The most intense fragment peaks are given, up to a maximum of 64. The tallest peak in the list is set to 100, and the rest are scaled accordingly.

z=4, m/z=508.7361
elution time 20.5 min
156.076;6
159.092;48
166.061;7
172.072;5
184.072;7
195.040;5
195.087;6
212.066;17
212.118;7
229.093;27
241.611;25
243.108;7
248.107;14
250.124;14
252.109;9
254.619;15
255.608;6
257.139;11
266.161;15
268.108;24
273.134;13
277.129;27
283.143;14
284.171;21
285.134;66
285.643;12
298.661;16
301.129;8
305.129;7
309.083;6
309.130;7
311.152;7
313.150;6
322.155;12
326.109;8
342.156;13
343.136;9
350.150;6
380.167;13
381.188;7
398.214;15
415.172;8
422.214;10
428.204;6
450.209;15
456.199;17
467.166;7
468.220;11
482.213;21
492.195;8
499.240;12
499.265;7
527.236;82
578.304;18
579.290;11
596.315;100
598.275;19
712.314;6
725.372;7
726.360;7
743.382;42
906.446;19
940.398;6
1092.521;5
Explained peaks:
mz,ion
284.171,y2 +HK
398.214,y3 +N
499.265,y4 +T
596.315,y5 +P
298.661,y5²⁺
743.382,y6 +F
906.446,y7 +Y
1092.521,y8 +W
285.134,b2 +FH
342.156,b3 +G
456.199,b4 +N
527.236,b5 +A
598.275,b6 +A
712.314,b7 +N
940.398,b9 +NN
266.161,y2-H2O
381.188,y3-NH3
578.304,y5-H2O
579.290,y5-NH3
725.372,y6-H2O
726.360,y6-NH3
255.608,b5-NH3²⁺
257.139,a2
428.204,a4
499.240,a5
172.072,internal-GN
195.087,internal-HG
229.093,internal-NN
243.108,internal-GNA
252.109,internal-NH
273.134,internal-NW-CO
301.129,internal-NW
309.130,internal-HGN
313.150,internal-PTN
322.155,internal-WY-CO
343.136,internal-NNN
350.150,internal-WY
380.167,internal-HGNA
415.172,internal-NNW
450.209,internal-PTNH
159.092,immonium W
Proposed peptides: {"FHGNAANNNWYFPTNHK": "99%"}
Modifications: none
Calculated mass: 2030.9136 Da
Share of listed intensity explained: 72%
Protein's organism: Aliivibrio salmonicida
Order not fixed by the main ion series: F1-H2, H16-K17

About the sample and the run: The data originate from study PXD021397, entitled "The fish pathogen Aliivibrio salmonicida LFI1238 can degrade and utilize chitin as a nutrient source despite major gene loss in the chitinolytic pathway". The analysed material came from Aliivibrio salmonicida LFI1238. The sample: strain: LFI1238; medium: minimal medium with 1% beta-chitin as sole carbon source; time: mid-exponential phase. Protein digestion was performed with trypsin. Note that the data were acquired on Q Exactive with HCD fragmentation.